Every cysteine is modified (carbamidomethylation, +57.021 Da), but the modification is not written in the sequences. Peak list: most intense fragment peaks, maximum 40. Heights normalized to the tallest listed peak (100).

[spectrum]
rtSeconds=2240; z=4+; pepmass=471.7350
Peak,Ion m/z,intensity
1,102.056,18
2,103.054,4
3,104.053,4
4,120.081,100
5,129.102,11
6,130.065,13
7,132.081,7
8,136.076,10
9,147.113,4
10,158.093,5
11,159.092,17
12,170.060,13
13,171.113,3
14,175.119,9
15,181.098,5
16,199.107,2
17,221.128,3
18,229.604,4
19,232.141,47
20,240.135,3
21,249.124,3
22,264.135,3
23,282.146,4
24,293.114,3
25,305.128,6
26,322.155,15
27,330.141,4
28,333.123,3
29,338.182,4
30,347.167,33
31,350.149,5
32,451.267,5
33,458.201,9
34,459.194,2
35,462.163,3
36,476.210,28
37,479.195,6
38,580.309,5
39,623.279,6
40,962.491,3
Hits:
1. WYEIEKIPTTFEN[Deamidated]GR (high)
Error: +0.4 ppm | Bonds covered: 8 of 14 | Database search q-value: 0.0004 | From protein: Apolipoprotein D (APOD, P05090) | Protein positions: 46-60 | Measured neutral mass: 1882.911 Da | Stretches of unproven order: W1-Y2, I4-I7, P8-T10
Fragment matches:
102.056 → imm E
120.081 → imm F
136.076 → imm Y
158.093 → y1-NH3
159.092 → imm W
171.113 → internal PT-CO
175.119 → y1
181.098 → internal PT-H2O
199.107 → internal PT
221.128 → internal TF-CO
229.604 → y4-H2O++
232.141 → y2
249.124 → internal TF
293.114 → internal YE
322.155 → a2
330.141 → y3-NH3
347.167 → y3
350.149 → b2
458.201 → y4-H2O
476.210 → y4
479.195 → b3
623.279 → y5
962.491 → b7

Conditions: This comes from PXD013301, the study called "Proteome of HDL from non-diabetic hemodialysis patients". Sampled organism(s): Homo sapiens. Recorded for this sample: material: HDL from plasma; clinical group: hemodialysis, non-diabetic. Proteins were digested with trypsin. Mass spectrometer used: Q Exactive.